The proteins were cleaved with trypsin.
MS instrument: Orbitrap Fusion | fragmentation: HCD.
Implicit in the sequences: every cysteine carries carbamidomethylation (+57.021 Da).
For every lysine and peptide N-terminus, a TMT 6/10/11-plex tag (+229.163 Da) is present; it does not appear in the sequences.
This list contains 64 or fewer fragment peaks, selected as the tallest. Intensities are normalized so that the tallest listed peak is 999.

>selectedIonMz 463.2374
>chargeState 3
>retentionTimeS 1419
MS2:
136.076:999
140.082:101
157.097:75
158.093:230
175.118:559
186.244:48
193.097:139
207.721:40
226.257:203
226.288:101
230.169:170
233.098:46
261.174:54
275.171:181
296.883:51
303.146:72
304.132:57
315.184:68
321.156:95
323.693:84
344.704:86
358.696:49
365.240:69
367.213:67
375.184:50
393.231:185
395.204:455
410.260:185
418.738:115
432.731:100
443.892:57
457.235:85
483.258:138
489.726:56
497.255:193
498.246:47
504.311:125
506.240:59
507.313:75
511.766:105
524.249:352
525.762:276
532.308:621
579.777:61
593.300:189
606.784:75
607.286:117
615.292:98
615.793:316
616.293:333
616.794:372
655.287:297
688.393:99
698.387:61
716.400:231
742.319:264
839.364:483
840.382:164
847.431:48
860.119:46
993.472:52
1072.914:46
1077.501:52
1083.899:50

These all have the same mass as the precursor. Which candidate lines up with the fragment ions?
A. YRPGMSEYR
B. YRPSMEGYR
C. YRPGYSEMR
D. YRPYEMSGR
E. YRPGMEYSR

B, which is YRPSMEGYR. A count of matched b and y ions gives 9 for A, 15 for B, 8 for C, 8 for D and 8 for E.

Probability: 99%
Peak labels: 175.118 (y1), 395.204 (y3), 524.249 (y4), 655.287 (y5), 742.319 (y6), 839.364 (y7), 498.246 (y8(2+)), 393.231 (b1), 275.171 (b2(2+)), 323.693 (b3(2+)), 367.213 (b4(2+)), 432.731 (b5(2+)), 497.255 (b6(2+)), 525.762 (b7(2+)), 607.286 (b8(2+)), 158.093 (y1-NH3), 321.156 (y2-NH3), 506.240 (y4-H2O), 489.726 (y8-NH3(2+)), 532.308 (b2-NH3), 315.184 (b3-NH3(2+)), 716.400 (b4-NH3), 358.696 (b4-NH3(2+)), 847.431 (b5-NH3), 365.240 (a1), 457.235 (prec-H2O(3+)), 136.076 (imm. Y), 230.169 (intact tag)